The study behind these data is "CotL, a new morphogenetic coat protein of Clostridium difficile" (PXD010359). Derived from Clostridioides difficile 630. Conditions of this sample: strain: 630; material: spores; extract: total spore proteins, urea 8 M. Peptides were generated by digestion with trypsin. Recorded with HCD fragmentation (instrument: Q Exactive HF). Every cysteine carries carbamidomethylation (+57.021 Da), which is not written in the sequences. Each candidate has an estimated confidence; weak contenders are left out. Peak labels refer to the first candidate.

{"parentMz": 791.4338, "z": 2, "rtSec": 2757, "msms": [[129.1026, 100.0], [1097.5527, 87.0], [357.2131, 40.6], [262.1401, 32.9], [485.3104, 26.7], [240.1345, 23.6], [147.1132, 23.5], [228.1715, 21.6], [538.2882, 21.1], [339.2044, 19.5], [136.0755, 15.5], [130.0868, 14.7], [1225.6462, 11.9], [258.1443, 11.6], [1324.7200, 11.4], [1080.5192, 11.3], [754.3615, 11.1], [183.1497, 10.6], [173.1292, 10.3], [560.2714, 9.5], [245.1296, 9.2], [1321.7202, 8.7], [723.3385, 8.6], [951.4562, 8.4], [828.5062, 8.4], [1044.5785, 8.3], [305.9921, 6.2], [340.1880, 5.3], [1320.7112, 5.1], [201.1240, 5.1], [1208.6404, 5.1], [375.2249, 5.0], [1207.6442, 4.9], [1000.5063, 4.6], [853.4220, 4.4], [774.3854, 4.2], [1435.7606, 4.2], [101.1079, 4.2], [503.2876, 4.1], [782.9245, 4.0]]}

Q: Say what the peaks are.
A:
ion	m/z
y(1)	147.1132
y(2)	262.1401
y(3)	375.2249
y(4)	538.2882
y(6)	754.3615
y(7)	853.4220
y(8)	1000.5063
y(9)	1097.5527
y(10)	1225.6462
y(11)	1324.7200
b(2)	258.1443
b(3)	357.2131
b(4)	485.3104
b(7)	828.5062
b(9)	1044.5785
b(10)	1207.6442
b(11)	1320.7112
b(12)	1435.7606
y(1)-H2O	129.1026
y(1)-NH3	130.0868
y(9)-NH3	1080.5192
y(10)-NH3	1208.6404
b(2)-H2O	240.1345
b(3)-H2O	339.2044
b(3)-NH3	340.1880
a(1)	101.1079
p-NH3(2+)	782.9245
internal VT-CO	173.1292
internal VT	201.1240
internal VK	228.1715
internal PF	245.1296
internal PFVTD	560.2714
internal PFVTDY	723.3385
Imm-Y	136.0755

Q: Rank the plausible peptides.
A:
#1 KEVKPFVTDYIDK (0.99)

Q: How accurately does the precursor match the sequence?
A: The expected m/z is 791.4298, making the error +5.1 ppm.